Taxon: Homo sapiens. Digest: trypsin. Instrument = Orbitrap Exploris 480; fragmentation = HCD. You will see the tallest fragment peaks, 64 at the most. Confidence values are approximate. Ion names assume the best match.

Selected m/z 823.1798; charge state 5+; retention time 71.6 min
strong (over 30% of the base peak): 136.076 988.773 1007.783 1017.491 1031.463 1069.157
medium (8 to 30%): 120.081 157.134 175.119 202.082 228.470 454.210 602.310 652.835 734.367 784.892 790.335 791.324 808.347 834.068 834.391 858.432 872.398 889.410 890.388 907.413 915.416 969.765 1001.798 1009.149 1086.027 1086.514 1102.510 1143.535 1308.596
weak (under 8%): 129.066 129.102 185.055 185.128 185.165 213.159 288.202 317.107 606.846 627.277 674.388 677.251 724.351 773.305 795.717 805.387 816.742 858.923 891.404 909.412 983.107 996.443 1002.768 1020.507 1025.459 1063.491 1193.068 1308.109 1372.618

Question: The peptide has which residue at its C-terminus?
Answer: Arginine, i.e. R.

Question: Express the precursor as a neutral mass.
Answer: Result 4110.863 Da; calc: (m/z − 1.00728) × 5.

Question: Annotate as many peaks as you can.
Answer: 175.119 is y(1), 674.388 is y(6), 602.310 is y(12)²⁺, 652.835 is y(13)²⁺, 734.367 is y(14)²⁺, 784.892 is y(15)²⁺, 858.432 is y(16)²⁺, 1017.491 is y(19)²⁺, 1086.027 is y(20)²⁺, 724.351 is y(20)³⁺, 1143.535 is y(21)²⁺, 1193.068 is y(22)²⁺, 795.717 is y(22)³⁺, 1308.109 is y(24)²⁺, 872.398 is y(24)³⁺, 1372.618 is y(25)²⁺, 915.416 is y(25)³⁺, 969.765 is y(26)³⁺, 988.773 is y(27)³⁺, 1007.783 is y(28)³⁺, 1031.463 is y(29)³⁺, 1069.157 is y(30)³⁺, 202.082 is b(2), 317.107 is b(3), 808.347 is b(8), 907.413 is b(9), 1020.507 is b(10), 185.055 is b(2)-NH3, 677.251 is b(7)-H2O, 790.335 is b(8)-H2O, 791.324 is b(8)-NH3, 889.410 is b(9)-H2O, 890.388 is b(9)-NH3, 129.066 is internal GA, 157.134 is internal LA-CO, 185.128 is internal LA, 185.165 is internal LV-CO, 213.159 is internal LV, 120.081 is imm. F, 136.076 is imm. Y

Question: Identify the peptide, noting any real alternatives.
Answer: SNDGAYSLVLAGGYEDDVDHGNFFTYTGSGGRDLSGNKR (99%)

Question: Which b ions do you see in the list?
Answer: b2, b3, b8, b9 and b10.

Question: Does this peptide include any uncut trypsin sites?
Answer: Yes, 2; the enzyme did not cut after R32 and K38.

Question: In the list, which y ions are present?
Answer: y1, y6, y12, y13, y14, y15, y16, y19, y20, y21, y22, y24, y25, y26, y27, y28, y29 and y30.